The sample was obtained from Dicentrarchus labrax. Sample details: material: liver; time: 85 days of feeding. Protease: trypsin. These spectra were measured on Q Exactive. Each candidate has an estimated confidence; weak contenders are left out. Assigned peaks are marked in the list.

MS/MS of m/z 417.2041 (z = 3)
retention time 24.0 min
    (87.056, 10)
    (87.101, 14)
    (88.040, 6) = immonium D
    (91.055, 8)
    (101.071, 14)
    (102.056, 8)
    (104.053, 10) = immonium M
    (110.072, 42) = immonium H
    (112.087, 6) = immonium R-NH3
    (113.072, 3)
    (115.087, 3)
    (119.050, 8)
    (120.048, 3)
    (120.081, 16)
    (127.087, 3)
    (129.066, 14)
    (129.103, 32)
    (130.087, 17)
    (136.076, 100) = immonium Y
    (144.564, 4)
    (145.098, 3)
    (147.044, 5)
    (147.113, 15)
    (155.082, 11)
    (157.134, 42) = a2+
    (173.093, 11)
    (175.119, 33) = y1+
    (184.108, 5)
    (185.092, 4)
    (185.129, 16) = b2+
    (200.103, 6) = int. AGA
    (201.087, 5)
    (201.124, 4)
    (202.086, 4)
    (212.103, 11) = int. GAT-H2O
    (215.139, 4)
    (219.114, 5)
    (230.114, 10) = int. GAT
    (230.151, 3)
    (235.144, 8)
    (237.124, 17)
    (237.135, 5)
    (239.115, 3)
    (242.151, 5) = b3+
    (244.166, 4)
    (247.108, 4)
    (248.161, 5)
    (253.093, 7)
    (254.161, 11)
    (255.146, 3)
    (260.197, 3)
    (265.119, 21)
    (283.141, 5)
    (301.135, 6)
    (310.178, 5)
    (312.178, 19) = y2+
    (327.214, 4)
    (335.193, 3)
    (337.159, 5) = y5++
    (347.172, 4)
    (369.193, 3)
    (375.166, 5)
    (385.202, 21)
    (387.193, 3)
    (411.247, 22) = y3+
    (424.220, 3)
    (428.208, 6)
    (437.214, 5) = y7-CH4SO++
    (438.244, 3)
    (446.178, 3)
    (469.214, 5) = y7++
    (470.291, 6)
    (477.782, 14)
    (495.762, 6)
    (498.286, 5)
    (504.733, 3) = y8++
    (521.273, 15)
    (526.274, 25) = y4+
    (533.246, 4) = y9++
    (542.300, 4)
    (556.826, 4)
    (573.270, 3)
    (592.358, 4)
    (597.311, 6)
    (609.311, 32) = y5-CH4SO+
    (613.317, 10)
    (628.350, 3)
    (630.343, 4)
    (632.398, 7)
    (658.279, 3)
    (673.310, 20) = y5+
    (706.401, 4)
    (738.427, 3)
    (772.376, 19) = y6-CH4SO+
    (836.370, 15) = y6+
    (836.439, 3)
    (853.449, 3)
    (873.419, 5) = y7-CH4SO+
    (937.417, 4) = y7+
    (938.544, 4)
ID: LAGATYM[Oxidation]DVHR (99%)
Mods: oxidation on M7
Backbone bonds with an ion: 9 of 10
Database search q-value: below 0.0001
From protein: Probable imidazolonepropionase (amdhd1, A0A8P4KDE5)
Position in protein: 104-114
Organism: Dicentrarchus labrax
Observed mass: 1248.590 Da